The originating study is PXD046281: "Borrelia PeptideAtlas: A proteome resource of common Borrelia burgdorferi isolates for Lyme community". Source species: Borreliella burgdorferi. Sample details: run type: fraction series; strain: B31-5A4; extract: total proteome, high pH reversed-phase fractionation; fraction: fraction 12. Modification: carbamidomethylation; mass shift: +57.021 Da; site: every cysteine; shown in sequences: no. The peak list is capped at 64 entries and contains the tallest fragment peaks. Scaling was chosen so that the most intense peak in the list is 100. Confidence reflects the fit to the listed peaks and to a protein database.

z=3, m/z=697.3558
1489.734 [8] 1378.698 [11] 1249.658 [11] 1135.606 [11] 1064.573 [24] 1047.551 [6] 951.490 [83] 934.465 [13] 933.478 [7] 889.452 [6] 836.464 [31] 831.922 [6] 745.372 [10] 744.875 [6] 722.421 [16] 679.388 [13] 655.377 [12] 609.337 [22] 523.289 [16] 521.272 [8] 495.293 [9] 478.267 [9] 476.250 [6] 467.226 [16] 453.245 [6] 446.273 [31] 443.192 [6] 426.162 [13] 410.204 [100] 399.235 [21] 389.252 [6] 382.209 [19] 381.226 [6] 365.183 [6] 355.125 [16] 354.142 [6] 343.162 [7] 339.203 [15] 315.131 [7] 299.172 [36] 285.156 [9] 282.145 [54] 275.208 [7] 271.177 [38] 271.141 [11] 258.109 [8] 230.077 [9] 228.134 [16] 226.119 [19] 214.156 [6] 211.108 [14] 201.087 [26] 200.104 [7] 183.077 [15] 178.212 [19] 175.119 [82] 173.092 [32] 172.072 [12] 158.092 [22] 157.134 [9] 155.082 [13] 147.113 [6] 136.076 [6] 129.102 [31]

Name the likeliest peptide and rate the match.
* EALNGVQENAIN(deam)NLYGNKK, 90%
* EALNGVQENAINN(deam)LYGNKK, 10%

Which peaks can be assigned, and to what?
147.11 y1; 275.21 y2; 389.25 y3; 446.27 y4; 609.34 y5; 722.42 y6; 836.46 y7; 951.49 y8; 476.25 y8++; 1064.57 y9; 1135.61 y10; 1249.66 y11; 1378.70 y12; 831.92 y15++; 201.09 b2; 129.10 y1-H2O; 934.47 y8-NH3; 1047.55 y9-NH3; 1489.73 y13-NH3; 744.88 y13-H2O++; 745.37 y13-NH3++; 183.08 b2-H2O; 410.20 b4-H2O; 467.23 b5-H2O; 173.09 a2; 172.07 int NG; 228.13 int LN; 230.08 int N(deam)N; 258.11 int QE; 271.14 int NGV; 285.16 int LNG; 299.17 int ALN; 315.13 int ENA; 343.16 int IN(deam)N; 443.19 int QENA; 136.08 immonium Y

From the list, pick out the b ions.
b2.

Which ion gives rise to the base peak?
The peak at m/z 410.204 comes from b4-H2O, that is, the first 4 residues (EALN), charge 1+ after loss of water.

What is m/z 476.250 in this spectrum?
The peak at m/z 476.250 is the ion y8++, which here means the last 8 residues (NNLYGNKK), charge 2+.